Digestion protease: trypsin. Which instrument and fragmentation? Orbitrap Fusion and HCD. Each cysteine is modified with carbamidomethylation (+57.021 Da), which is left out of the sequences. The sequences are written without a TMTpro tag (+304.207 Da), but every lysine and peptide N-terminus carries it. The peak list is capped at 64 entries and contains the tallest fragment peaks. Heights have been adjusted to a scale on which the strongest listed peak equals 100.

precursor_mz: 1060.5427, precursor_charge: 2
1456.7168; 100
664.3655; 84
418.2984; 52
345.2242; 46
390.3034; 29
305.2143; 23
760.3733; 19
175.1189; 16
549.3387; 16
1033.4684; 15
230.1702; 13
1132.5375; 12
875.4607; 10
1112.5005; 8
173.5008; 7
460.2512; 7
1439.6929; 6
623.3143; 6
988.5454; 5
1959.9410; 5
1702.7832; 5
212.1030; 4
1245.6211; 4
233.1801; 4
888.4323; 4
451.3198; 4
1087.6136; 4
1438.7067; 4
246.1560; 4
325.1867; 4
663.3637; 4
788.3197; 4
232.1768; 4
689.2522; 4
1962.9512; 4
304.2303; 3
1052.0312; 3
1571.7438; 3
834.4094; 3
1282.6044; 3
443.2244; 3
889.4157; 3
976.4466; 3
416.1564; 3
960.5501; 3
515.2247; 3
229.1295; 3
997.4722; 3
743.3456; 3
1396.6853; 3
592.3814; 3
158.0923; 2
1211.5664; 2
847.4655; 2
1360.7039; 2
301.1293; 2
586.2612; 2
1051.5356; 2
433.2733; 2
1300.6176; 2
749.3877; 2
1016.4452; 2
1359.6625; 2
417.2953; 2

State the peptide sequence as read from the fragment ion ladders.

The 2+ precursor at m/z 1060.5427 corresponds to a neutral mass of 2119.071 Da.

The y series goes from the C-terminus, and its starting value is water plus a proton (19.018):
y1 175.1189: +156.1011 = R
y2 246.1560: +71.0371 = A
y3 345.2242: +99.0682 = V
y4 460.2512: +115.0270 = D
y5 623.3143: +163.0631 = Y
y6 760.3733: +137.0590 = H
y7 889.4157: +129.0424 = E
y8 976.4466: +87.0309 = S
y9 1033.4684: +57.0218 = G
y10 1132.5375: +99.0691 = V
y11 1245.6211: +113.0836 = L/I
y12 1359.6625: +114.0414 = N
y13 1456.7168: +97.0543 = P
y14 1571.7438: +115.0270 = D
y15 1702.7832: +131.0394 = M
Difference between MH+ and the last y ion: 417.29 = L/I with the terminal +304.21

b ions in order from the N-terminus, measured from a proton (1.007):
b1 418.2984: +417.2911 = L/I with the terminal +304.21
b2 549.3387: +131.0403 = M
b3 664.3655: +115.0268 = D
b5 875.4607: +211.0952 = a mass that would fit N + P
b6 988.5454: +113.0847 = L/I
b7 1087.6136: +99.0682 = V
b(n) 1360.7039: +273.0903 = a gap, left open

IMDPNIVGSEHYDVAR matches; calculated mass 2119.069 Da. Telling L from I takes more than these masses.

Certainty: confident, 99%
Peak labels: 158.0923 y1-NH3; 175.1189 y1; 212.1030 int PN; 229.1295 y2-NH3; 246.1560 y2; 301.1293 int HY; 305.2143 cleaved tag; 325.1867 int PNI; 345.2242 y3; 390.3034 a1; 416.1564 int HYD; 418.2984 b1; 443.2244 y4-NH3; 460.2512 y4; 515.2247 int HYDV; 549.3387 b2; 623.3143 y5; 664.3655 b3; 743.3456 y6-NH3; 749.3877 b11²⁺; 760.3733 y6; 847.4655 a5; 875.4607 b5; 888.4323 b13²⁺; 889.4157 y7; 960.5501 a6; 976.4466 y8; 988.5454 b6; 1016.4452 y9-NH3; 1033.4684 y9; 1051.5356 parent-H2O²⁺; 1052.0312 parent-NH3²⁺; 1087.6136 b7; 1132.5375 y10; 1245.6211 y11; 1359.6625 y12; 1360.7039 b10; 1438.7067 y13-H2O; 1439.6929 y13-NH3; 1456.7168 y13; 1571.7438 y14; 1702.7832 y15